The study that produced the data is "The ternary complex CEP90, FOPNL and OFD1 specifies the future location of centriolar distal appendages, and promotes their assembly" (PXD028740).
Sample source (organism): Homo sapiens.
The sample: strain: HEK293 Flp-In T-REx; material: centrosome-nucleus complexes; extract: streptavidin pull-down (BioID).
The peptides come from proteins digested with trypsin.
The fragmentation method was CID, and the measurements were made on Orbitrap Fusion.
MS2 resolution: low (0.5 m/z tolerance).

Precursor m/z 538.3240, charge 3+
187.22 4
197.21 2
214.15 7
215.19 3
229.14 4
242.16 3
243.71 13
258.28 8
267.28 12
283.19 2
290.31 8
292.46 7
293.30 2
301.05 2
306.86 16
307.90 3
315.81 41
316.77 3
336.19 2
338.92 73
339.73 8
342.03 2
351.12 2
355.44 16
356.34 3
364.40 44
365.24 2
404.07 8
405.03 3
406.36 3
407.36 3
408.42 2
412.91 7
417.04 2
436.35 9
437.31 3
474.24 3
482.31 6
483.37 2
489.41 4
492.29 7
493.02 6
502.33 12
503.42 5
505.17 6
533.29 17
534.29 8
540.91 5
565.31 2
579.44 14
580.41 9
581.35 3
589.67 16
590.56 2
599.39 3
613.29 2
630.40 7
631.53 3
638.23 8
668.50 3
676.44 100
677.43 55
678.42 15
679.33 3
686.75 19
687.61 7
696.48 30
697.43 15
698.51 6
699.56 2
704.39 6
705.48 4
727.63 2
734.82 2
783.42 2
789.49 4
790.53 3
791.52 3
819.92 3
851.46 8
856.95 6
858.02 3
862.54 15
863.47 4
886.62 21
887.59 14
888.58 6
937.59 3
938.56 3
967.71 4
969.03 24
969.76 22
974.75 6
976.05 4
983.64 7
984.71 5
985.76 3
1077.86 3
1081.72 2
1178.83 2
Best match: QLPPPPPPIPPPRPL - very strong
Calculated monoisotopic mass: 1611.9501 Da
Explained intensity: 55%
Bonds covered: 11 of 14
Taxon: Homo sapiens
Specificity: one end was not made by the enzyme
Stretches of unproven order: Q1-L2, P12-R13, P14-L15
Assignments: 214.15 a2; 229.14 y2; 242.16 b2; 267.28 b5^2+; 315.81 b6^2+; 338.92 y6^2+; 355.44 b7-H2O^2+; 364.40 b7^2+; 436.35 b4; 437.31 b4 isotope; 482.31 y4; 483.37 y4 isotope; 533.29 b5; 540.91 y10^2+; 579.44 y5; 589.67 y11^2+; 630.40 b6; 631.53 b6 isotope; 638.23 y12^2+; 676.44 y6; 677.43 y6 isotope; 686.75 y13^2+; 789.49 y7; 886.62 y8; 887.59 y8 isotope; 937.59 b9; 983.64 y9